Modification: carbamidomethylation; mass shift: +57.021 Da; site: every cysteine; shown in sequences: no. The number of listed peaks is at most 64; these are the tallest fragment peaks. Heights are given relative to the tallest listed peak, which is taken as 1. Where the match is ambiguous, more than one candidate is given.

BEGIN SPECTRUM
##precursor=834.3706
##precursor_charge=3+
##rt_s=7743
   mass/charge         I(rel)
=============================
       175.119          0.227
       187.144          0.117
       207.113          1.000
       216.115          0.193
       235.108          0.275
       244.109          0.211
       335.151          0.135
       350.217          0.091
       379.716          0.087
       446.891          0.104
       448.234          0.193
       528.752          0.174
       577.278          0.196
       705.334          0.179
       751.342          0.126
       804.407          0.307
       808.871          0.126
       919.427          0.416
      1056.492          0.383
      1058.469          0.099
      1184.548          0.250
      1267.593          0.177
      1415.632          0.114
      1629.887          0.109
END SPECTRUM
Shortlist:
1. SFGWETLDSFM(+15.99)QHDVQELCR (near certain, 98%)
Modified residues: oxidation on M11
Theoretical neutral mass: 2500.0787 Da
Precursor error: +4.5 ppm
Share of listed intensity explained: 82%
Cleavages seen: 10 of 19
Protein match: Ubiquitin carboxyl-terminal hydrolase 7 (USP7, Q93009)
Protein's organism: Homo sapiens
Precursor neutral mass: 2500.090 Da
Interpreted peaks: 207.11 [a2]; 919.43 [y7]; 1056.49 [y8]; 804.41 [y6]; 235.11 [b2]; 1184.55 [y9]; 175.12 [y1]; 244.11 [int(GW)]; 577.28 [y4]; 448.23 [y3]; 216.12 [int(GW-CO)]; 705.33 [y5]; 1267.59 [y10-CH4SO]; 528.75 [y8^2]; 335.15 [y2]

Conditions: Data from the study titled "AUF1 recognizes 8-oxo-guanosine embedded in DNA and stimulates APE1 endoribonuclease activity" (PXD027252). Organism of origin: Homo sapiens. Digestion protease: trypsin. These are HCD spectra acquired on Q Exactive.